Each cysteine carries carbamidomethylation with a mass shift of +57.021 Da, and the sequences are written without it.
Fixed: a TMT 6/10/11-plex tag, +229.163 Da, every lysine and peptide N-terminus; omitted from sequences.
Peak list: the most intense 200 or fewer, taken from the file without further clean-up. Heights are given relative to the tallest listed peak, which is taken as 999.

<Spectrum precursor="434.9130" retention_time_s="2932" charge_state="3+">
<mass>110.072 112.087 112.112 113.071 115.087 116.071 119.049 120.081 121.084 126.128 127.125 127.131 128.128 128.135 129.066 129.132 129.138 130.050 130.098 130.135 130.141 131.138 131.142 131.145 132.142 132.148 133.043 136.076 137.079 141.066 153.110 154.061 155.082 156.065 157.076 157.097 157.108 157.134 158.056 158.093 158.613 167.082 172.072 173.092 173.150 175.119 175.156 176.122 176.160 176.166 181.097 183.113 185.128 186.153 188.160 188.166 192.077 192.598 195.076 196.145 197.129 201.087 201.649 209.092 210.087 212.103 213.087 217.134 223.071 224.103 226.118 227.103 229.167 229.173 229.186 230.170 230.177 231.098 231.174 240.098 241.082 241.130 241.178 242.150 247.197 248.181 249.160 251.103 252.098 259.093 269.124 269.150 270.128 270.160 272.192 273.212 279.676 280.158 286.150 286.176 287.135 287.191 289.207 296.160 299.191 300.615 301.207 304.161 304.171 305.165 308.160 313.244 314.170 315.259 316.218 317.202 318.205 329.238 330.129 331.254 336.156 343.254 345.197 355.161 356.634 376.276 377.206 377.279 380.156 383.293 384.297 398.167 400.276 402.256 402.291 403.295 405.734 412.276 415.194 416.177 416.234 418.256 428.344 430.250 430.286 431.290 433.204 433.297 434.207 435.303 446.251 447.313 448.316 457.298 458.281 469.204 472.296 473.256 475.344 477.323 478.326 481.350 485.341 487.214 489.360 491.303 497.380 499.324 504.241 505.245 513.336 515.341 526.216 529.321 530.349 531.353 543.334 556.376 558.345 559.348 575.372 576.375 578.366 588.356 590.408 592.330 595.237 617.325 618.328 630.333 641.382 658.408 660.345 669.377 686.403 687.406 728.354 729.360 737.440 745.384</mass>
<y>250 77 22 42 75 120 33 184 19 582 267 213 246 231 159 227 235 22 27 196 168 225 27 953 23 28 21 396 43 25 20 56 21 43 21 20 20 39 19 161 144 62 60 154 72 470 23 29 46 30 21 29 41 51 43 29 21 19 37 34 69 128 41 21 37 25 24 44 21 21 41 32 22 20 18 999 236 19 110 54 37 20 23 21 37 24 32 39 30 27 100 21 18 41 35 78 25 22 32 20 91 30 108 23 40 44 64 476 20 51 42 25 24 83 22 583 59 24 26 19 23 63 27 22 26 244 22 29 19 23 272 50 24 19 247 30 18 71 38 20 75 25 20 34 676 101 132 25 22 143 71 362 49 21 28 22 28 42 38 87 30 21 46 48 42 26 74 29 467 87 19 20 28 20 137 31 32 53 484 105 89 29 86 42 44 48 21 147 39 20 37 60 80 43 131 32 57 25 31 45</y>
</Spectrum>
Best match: SLQQLAEER
Chance of being right: 99%
Competing matches: none
Monoisotopic mass: 1301.7142 Da | Precursor mass error: +2.3 ppm | Bonds covered: 8 of 8 | Species: Homo sapiens | Observed mass: 1301.717 Da
Peak annotations: intact tag (230.170), reporter (131.145), b2 (430.286), b1 (317.202), reporter (126.128), b3 (558.345), y2 (304.161), y1 (175.119), y4 (504.241), reporter (127.125), a2 (402.291), reporter (128.128), reporter (129.138), reporter (128.135), reporter (129.132), reporter (131.138), reporter (127.131), reporter (130.135), reporter (130.141), y1-NH3 (158.093), int(AE-CO) (173.092), y5 (617.325), a3 (530.349), y3 (433.204), b4 (686.403), int(AE) (201.087), intact tag M+1 (231.174), a1 (289.207), b3 M+1 (559.348), b2 M+1 (431.290), y2-NH3 (287.135), y4 M+1 (505.245), imm R-NH3 (112.087), b2-H2O (412.276), a4 (658.408), b1 M+1 (318.205), y6-NH3 (728.354), y2 M+1 (305.165), y4-NH3 (487.214), y6 (745.384), b4-NH3 (669.377), int(LA) (185.128), int(LA-CO) (157.134), y5 M+1 (618.328), y3-H2O (415.194), int(EE-H2O) (241.082), b4 M+1 (687.406), y2-H2O (286.150), a3 M+1 (531.353), a2 M+1 (403.295), y1 M+1 (176.122), reporter M+1 (132.148), reporter (131.142), int(EE) (259.093), int(AEE) (330.129), y6-NH3 M+1 (729.360), int(LAE) (314.170), reporter M+1 (132.142), int(LAE-H2O) (296.160), y3 M+1 (434.207), int(LQ) (242.150), y1-H2O (157.108), y3-NH3 (416.177), int(EE-CO) (231.098)

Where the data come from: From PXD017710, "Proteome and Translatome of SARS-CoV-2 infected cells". The sample material stems from Homo sapiens. Recorded for this sample: run type: fraction series; material: cells; fraction: 3. Protease for the digest: trypsin. Instrument = Q Exactive HF; fragmentation = HCD.